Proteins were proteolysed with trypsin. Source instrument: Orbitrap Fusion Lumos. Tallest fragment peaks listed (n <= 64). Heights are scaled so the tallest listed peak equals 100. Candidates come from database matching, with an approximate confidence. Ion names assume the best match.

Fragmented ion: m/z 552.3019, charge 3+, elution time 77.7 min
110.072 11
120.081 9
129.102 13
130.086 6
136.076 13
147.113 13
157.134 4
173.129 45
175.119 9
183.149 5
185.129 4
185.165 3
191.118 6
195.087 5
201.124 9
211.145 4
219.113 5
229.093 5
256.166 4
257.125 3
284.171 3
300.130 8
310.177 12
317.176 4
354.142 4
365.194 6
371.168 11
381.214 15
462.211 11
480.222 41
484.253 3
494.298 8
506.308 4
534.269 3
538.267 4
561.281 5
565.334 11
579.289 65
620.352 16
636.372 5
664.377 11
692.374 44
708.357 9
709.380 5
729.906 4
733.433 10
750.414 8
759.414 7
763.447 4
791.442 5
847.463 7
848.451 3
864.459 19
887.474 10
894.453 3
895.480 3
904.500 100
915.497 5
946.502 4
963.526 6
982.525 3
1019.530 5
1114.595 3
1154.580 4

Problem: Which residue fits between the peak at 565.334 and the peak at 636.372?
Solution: gap=71.038; residue=alanine (A); residue mass=71.037

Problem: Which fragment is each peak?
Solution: 110.072 imm H; 129.102 y1-H2O; 130.086 y1-NH3; 136.076 imm Y; 147.113 y1; 157.134 AI-CO internal; 185.129 AI internal; 195.087 b2; 229.093 NN internal; 256.166 AAI internal; 257.125 NAA internal; 300.130 NNA internal; 310.177 y2; 365.194 b4; 371.168 NNAA internal; 381.214 y3; 462.211 b5-H2O; 480.222 b5; 494.298 y4; 561.281 b6-H2O; 565.334 y5; 579.289 b6; 636.372 y6; 664.377 a7; 692.374 b7; 750.414 y7; 759.414 y15++; 763.447 a8; 791.442 b8; 864.459 y8; 887.474 b9-H2O; 946.502 y9-NH3; 963.526 y9; 1019.530 b10

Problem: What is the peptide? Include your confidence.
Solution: HGGLDVLVNNAAIAYK
How sure: very high, 99%
Another precursor seems to contribute: TVGNLNAFLR/2 at m/z 552.81, with 175.119 y1; 201.124 b2; 506.308 y4; 620.352 y5; 733.433 y6; 904.500 y8